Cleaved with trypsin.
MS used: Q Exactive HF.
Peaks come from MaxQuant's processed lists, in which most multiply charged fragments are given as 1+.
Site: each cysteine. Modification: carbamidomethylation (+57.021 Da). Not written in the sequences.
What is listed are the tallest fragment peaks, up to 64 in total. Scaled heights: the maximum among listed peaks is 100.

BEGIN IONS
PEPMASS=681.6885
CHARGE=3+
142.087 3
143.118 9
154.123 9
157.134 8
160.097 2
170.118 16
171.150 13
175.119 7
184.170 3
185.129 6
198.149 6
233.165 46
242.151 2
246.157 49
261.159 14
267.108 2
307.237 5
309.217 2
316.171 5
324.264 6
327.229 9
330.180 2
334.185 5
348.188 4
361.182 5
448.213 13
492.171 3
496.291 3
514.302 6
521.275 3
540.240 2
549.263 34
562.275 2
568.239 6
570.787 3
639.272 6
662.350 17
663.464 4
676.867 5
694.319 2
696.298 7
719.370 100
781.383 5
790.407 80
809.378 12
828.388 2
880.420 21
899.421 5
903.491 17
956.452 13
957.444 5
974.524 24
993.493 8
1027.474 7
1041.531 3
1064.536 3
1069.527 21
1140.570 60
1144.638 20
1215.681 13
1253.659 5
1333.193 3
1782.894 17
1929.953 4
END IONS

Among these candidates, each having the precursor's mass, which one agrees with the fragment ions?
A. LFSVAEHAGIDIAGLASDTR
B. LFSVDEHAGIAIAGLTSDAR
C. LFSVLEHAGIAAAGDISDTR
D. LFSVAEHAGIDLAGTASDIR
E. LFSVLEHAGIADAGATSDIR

B: LFSVDEHAGIAIAGLTSDAR. The number of matched b and y ions is 13 for A, 24 for B, 5 for C, 12 for D and 9 for E.

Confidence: secure
Fragment assignments: 175.119 y(1), 246.157 y(2), 361.182 y(3), 448.213 y(4), 549.263 y(5), 662.350 y(6), 719.370 y(7), 790.407 y(8), 903.491 y(9), 974.524 y(10), 1144.638 y(12), 1215.681 y(13), 676.867 y(14)++, 1782.894 y(18), 1929.953 y(19), 261.159 b(2), 348.188 b(3), 828.388 b(7), 899.421 b(8), 956.452 b(9), 1069.527 b(10), 1140.570 b(11), 570.787 b(11)++, 1253.659 b(12), 330.180 b(3)-H2O, 233.165 a(2), 1041.531 a(10), 157.134 int IA-CO, 185.129 int IA, 242.151 int AGI, 267.108 int EH